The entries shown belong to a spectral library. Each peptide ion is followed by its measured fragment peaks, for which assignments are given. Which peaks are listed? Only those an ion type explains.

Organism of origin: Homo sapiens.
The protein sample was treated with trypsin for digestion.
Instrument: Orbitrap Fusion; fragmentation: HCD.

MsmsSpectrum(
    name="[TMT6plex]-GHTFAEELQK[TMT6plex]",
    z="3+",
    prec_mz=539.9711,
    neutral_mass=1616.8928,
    data=[(120.080, 958, "F immonium"), (191.118, 98, "int FA-CO"), (201.087, 182, "int AE"), (212.629, 280, "b2 2+"), (219.115, 80, "int FA"), (221.128, 82, "int TF-CO"), (230.170, 609, "intact tag"), (241.082, 98, "int EE-H2O"), (244.159, 96, "y2-NH3 2+"), (249.123, 104, "int TF"), (254.146, 502, "b3-H2O 2+"), (259.093, 141, "int EE"), (263.152, 669, "b3 2+"), (287.191, 126, "b1"), (327.682, 287, "b4-H2O 2+"), (330.131, 94, "int AEE"), (336.687, 439, "b4 2+"), (363.200, 103, "b5-H2O 2+"), (372.207, 583, "b5 2+"), (376.275, 859, "y1"), (396.258, 142, "a2"), (424.248, 730, "b2"), (436.728, 214, "b6 2+"), (486.324, 126, "y2-H2O"), (487.310, 417, "y2-NH3"), (497.304, 122, "a3"), (501.251, 113, "b7 2+"), (504.333, 999, "y2"), (507.287, 256, "b3-H2O"), (525.299, 583, "b3"), (617.419, 470, "y3"), (672.364, 216, "b4"), (728.451, 87, "y4-H2O"), (743.404, 230, "b5"), (746.458, 130, "y4"), (872.441, 213, "b6"), (875.508, 125, "y5")]
)
Est. probability: 99%

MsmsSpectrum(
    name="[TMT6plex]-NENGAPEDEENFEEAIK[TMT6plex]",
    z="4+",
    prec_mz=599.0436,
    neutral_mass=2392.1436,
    data=[(120.081, 710, "F immonium"), (226.119, 141, "int GAP"), (230.170, 474, "intact tag"), (241.082, 60, "int EE-H2O"), (245.078, 53, "int ED"), (259.092, 73, "int EE"), (277.120, 44, "int FE"), (342.130, 234, "int PED"), (344.214, 107, "b1"), (376.275, 999, "y1"), (445.263, 45, "a2"), (471.174, 149, "int PEDE"), (473.256, 169, "b2"), (489.359, 481, "y2"), (560.396, 333, "y3"), (587.297, 160, "b3"), (644.319, 803, "b4"), (671.424, 50, "y4-H2O"), (687.363, 327, "a5"), (689.443, 220, "y4"), (698.334, 57, "b5-NH3"), (715.360, 531, "b5"), (818.482, 111, "y5"), (965.552, 46, "y6")]
)
Est. probability: 99%

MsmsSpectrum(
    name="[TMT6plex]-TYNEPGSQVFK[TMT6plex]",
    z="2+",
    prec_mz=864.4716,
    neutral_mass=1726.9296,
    data=[(230.170, 999, "intact tag"), (303.221, 147, "a1"), (331.216, 429, "b1"), (370.172, 110, "int PGSQ"), (376.275, 434, "y1"), (466.285, 101, "a2"), (469.241, 80, "int PGSQV"), (476.267, 35, "b2-H2O"), (494.280, 226, "b2"), (496.289, 43, "y7 2+"), (523.343, 447, "y2"), (580.330, 125, "a3"), (608.322, 404, "b3"), (622.411, 211, "y3"), (709.371, 427, "a4"), (737.364, 645, "b4"), (750.472, 102, "y4"), (855.462, 78, "parent-H2O 2+"), (855.961, 140, "parent-NH3 2+"), (891.439, 56, "b6"), (894.524, 74, "y6"), (950.476, 51, "a7"), (978.474, 81, "b7"), (991.575, 818, "y7"), (1078.527, 81, "a8"), (1088.521, 60, "b8-H2O"), (1089.507, 38, "b8-NH3"), (1102.602, 56, "y8-H2O"), (1106.530, 206, "b8"), (1120.612, 84, "y8"), (1177.606, 43, "a9"), (1205.599, 129, "b9"), (1217.641, 37, "y9-NH3"), (1234.659, 104, "y9"), (1352.673, 77, "b10"), (1397.714, 92, "y10")]
)
Est. probability: 99%

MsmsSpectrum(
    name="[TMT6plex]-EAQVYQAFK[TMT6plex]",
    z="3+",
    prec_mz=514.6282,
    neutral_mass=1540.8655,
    data=[(120.080, 141, "F immonium"), (136.075, 999, "Y immonium"), (200.102, 28, "int AQ"), (230.170, 178, "intact tag"), (262.175, 34, "y2 2+"), (292.129, 76, "int YQ"), (359.212, 74, "b1"), (376.274, 321, "y1"), (402.254, 24, "a2"), (430.248, 204, "b2"), (523.343, 356, "y2"), (530.313, 112, "a3"), (558.307, 875, "b3"), (594.378, 320, "y3"), (657.375, 492, "b4"), (705.408, 94, "y4-NH3"), (722.440, 108, "y4"), (820.438, 116, "b5")]
)
Est. probability: 99%